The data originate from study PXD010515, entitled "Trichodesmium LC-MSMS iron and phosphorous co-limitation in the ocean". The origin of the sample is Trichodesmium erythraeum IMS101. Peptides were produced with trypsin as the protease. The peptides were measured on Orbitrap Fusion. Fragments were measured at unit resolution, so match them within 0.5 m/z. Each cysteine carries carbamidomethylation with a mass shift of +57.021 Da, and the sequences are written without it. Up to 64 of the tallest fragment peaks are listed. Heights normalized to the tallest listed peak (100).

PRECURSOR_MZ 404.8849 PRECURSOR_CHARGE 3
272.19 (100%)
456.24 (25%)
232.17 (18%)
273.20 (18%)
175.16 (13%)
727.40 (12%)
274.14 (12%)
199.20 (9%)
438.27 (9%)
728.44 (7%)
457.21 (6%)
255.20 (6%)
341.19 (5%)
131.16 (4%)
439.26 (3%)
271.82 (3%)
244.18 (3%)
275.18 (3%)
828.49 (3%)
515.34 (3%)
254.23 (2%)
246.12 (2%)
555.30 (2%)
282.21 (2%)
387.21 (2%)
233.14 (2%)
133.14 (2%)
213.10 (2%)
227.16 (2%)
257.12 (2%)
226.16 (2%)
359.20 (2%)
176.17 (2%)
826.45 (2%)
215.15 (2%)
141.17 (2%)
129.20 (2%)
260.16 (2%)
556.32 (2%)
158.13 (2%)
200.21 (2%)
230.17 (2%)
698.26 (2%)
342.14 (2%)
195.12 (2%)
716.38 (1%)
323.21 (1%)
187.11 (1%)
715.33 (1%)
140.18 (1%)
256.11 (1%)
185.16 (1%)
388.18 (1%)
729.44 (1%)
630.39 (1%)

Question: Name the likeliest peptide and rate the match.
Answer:
  ILCVPDKDPR 99%

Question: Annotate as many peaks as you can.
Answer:
175.16  y1
199.20  a2
227.16  b2
254.23  y2-H2O
255.20  y2-NH3
272.19  y2
515.34  y4
727.40  y6
728.44  y6 13C